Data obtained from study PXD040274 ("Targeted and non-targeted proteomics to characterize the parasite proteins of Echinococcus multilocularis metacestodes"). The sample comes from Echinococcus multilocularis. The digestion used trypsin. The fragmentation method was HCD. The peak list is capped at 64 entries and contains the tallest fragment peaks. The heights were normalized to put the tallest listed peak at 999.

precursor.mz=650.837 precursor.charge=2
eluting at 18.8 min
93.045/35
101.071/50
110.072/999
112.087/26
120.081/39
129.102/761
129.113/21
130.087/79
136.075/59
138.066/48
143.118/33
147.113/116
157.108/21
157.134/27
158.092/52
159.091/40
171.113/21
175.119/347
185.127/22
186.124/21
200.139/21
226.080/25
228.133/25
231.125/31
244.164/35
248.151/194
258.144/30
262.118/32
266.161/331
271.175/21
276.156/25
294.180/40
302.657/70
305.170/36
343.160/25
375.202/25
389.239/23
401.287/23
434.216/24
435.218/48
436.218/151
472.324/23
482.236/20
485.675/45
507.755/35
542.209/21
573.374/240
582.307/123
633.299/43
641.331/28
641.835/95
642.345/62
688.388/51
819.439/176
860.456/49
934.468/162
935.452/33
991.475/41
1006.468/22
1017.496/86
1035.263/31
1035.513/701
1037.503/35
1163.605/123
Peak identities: 175.119 -> y1 | 401.287 -> y3 | 472.324 -> y4 | 573.374 -> y5 | 819.439 -> y7 | 934.468 -> y8 | 1035.513 -> y9 | 1163.605 -> y10 | 582.307 -> y10^2 | 266.161 -> b2 | 482.236 -> b4 | 157.108 -> y1-18 | 158.092 -> y1-17 | 271.175 -> y2-17 | 1017.496 -> y9-18 | 248.151 -> b2-18 | 641.835 -> precursor-18^2 | 157.134 -> internal AL-28 | 185.127 -> internal AL | 110.072 -> immonium H | 112.087 -> immonium R-17 | 129.113 -> immonium R
Call: HKTDMDTALIR
Certainty: confident, 99%
Calculated monoisotopic mass: 1299.6605 Da; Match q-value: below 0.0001; Protein match: T complex protein 1 subunit zeta (EmuJ_000140900, A0A077RCZ4); Precursor neutral mass: 1299.659 Da; Residues whose order the peaks leave open: M5-D6